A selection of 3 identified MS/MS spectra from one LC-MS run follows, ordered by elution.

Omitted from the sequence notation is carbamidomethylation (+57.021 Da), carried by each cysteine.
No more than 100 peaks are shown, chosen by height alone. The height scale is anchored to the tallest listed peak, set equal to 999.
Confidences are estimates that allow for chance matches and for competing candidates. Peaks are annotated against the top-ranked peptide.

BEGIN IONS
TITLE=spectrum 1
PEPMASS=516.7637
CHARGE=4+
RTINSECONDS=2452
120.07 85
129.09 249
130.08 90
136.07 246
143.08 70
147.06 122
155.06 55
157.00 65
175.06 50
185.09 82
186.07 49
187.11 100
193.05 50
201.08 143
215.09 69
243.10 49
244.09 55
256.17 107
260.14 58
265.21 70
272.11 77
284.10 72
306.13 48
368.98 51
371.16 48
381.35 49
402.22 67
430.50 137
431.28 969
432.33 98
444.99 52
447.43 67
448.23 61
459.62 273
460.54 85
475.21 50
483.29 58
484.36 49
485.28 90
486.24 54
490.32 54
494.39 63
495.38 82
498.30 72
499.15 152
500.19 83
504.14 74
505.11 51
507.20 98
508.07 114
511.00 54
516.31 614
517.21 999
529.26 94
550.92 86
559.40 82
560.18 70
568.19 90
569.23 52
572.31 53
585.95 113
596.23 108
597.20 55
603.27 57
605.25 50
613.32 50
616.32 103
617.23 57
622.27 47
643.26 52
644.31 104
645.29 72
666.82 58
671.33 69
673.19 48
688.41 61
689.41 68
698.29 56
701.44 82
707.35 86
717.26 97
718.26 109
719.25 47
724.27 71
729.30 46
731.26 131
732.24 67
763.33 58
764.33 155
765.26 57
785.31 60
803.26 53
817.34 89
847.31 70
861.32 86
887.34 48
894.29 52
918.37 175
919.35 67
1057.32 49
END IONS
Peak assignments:
mz,ion
147.06,y1
529.26,y4
644.31,y5
731.26,y6
894.29,y7
622.27,y9 2+
272.11,b2
185.09,b3 2+
483.29,b4
596.23,b5
724.27,b6
585.95,b9 2+
129.09,y1-H2O
707.35,b6-NH3
495.38,b8-H2O 2+
136.07,Y immonium
597.20,b5 isotope
732.24,y6 isotope
Call: DRPNIKPWYYSDERPK 0.99

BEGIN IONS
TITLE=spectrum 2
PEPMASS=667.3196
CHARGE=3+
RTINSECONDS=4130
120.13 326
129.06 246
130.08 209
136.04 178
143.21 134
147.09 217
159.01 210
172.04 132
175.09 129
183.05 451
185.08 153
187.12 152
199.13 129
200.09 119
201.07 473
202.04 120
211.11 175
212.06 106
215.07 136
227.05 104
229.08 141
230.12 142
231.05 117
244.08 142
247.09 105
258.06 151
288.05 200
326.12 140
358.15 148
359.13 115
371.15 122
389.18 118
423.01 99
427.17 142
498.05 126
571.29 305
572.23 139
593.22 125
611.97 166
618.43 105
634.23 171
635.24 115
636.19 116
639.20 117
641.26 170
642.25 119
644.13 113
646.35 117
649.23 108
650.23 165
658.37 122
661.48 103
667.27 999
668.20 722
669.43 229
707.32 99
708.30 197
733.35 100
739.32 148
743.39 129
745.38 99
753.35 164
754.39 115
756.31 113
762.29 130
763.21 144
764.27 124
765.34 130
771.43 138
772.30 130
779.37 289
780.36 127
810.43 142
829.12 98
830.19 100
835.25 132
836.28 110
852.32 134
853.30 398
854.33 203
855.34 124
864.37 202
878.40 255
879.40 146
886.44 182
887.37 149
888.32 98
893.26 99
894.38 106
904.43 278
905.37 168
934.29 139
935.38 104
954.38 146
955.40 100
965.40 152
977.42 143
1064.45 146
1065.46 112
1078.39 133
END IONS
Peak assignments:
mz,ion
147.09,y1
571.29,y5
708.30,y6
779.37,y7
878.40,y8
1064.45,y9
611.97,y11 2+
771.43,y14 2+
829.12,y15 2+
886.44,y16 2+
229.08,b2
835.25,b8
129.06,y1-H2O
326.12,b3-H2O
201.07,a2
661.48,p-H2O 3+
120.13,F immonium
159.01,W immonium
572.23,y5 isotope
780.36,y7 isotope
879.40,y8 isotope
1065.46,y9 isotope
Call: EVDDGFDGTWVAHPDLVK 0.99

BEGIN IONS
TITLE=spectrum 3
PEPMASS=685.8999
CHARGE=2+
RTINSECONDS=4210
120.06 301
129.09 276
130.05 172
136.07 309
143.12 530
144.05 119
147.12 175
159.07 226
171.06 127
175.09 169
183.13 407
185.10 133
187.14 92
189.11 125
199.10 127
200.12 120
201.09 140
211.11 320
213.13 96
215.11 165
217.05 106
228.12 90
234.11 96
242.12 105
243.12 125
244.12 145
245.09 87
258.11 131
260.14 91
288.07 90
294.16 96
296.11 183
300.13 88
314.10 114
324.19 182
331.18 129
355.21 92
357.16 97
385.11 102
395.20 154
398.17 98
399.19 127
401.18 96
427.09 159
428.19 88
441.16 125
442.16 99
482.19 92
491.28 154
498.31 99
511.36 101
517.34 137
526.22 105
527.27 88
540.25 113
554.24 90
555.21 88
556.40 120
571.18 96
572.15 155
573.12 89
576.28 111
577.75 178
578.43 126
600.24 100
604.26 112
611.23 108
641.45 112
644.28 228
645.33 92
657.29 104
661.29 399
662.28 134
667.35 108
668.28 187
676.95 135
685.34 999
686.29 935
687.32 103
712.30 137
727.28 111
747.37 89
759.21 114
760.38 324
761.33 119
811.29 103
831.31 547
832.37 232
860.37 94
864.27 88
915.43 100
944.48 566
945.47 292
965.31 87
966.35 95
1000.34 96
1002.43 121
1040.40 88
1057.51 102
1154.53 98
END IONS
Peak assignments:
mz,ion
147.12,y1
260.14,y2
491.28,y5
604.26,y6
661.29,y7
331.18,y7 2+
760.38,y8
831.31,y9
944.48,y10
1057.51,y11
1154.53,y12
577.75,y12 2+
217.05,b2
314.10,b3
427.09,b4
540.25,b5
611.23,b6
129.09,y1-H2O
242.12,y2-H2O
243.12,y2-NH3
296.11,b3-H2O
399.19,a4
676.95,p-H2O 2+
662.28,y7 isotope
761.33,y8 isotope
832.37,y9 isotope
945.47,y10 isotope
Call: DTPIIAVGIGSSIK 0.99

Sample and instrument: The sample under study is from Exaiptasia diaphana. Recorded for this sample: material: host tissue fraction (symbionts removed). Protease for the digest: trypsin. These are HCD spectra acquired on Orbitrap Fusion Lumos. Fragment tolerance: 0.5 m/z.